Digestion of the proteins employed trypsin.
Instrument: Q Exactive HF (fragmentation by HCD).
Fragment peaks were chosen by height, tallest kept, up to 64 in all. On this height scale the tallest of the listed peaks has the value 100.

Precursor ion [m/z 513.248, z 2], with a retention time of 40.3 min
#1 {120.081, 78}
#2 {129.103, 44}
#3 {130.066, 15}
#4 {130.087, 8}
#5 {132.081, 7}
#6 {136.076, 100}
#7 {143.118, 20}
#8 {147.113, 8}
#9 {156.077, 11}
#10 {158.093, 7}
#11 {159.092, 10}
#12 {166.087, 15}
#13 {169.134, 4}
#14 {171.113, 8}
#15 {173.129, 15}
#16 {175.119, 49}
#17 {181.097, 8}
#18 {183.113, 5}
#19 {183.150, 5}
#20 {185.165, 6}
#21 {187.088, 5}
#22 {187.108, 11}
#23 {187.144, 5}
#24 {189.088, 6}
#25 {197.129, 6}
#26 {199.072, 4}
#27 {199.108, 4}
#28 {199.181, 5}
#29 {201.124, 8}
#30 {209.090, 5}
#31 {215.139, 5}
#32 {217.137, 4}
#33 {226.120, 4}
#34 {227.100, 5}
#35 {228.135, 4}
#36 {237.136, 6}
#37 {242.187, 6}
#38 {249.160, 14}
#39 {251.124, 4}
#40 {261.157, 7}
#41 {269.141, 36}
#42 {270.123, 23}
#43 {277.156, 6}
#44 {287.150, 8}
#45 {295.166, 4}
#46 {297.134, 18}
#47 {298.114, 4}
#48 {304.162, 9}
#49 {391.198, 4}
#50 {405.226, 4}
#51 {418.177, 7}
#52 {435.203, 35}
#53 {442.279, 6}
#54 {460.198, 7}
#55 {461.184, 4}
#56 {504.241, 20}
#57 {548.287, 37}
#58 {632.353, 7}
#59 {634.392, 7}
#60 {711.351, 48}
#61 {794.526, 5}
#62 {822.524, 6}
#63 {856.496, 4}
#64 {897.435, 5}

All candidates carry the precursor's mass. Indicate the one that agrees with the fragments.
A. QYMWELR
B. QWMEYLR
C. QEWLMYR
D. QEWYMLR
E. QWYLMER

(E)

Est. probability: 99%
Peak labels: imm. Y 136.076, y1-NH3 158.093, imm. W 159.092, y1 175.119, internal-YL-CO 249.160, internal-YL 277.156, a2 287.150, b2-H2O 297.134, y2 304.162, y3-NH3 418.177, y3 435.203, b3-H2O 460.198, b3-NH3 461.184, prec-H2O++ 504.241, y4 548.287, y5 711.351, y6 897.435